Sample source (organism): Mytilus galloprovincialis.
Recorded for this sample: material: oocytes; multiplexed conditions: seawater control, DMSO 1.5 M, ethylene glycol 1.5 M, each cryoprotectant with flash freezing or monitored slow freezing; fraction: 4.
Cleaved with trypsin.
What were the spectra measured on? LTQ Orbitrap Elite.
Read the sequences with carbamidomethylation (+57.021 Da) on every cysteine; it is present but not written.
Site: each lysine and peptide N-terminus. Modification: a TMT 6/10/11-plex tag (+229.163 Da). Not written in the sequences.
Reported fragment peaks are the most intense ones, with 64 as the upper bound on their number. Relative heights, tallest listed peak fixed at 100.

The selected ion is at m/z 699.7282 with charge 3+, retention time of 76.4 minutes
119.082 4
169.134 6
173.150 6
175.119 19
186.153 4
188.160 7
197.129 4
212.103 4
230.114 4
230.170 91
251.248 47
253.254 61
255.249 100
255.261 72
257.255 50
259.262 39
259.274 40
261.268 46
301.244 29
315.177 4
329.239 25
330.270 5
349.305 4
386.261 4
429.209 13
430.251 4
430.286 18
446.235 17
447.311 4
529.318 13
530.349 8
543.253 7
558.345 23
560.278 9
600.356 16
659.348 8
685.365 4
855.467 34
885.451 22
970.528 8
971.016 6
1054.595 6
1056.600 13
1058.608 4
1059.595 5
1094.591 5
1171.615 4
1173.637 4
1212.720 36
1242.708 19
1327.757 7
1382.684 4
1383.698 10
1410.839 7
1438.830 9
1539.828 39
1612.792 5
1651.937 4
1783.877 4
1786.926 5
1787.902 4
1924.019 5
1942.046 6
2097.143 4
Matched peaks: 230.170 tag ion, 1539.828 y12, 1212.720 y9, 855.467 y8, 301.244 a1, 329.239 b1, 558.345 b3, 885.451 b6, 1242.708 b7, 175.119 y1, 430.286 b2, 446.235 y4, 429.209 y4-NH3, 560.278 y5, 1438.830 b9, 530.349 a3, 659.348 y6, 543.253 y5-NH3, 1327.757 y10, 1410.839 a9, 1651.937 b11
Shortlist: {"VTQPDDKPVVNPSSR": "near certain"}
Modified residues: only the fixed ones; Monoisotopic mass: 2096.1632 Da; Bond coverage: 10 of 14; Observed mass: 2096.163 Da; Residues whose order the peaks leave open: P4-D5, P8-V9, P12-S14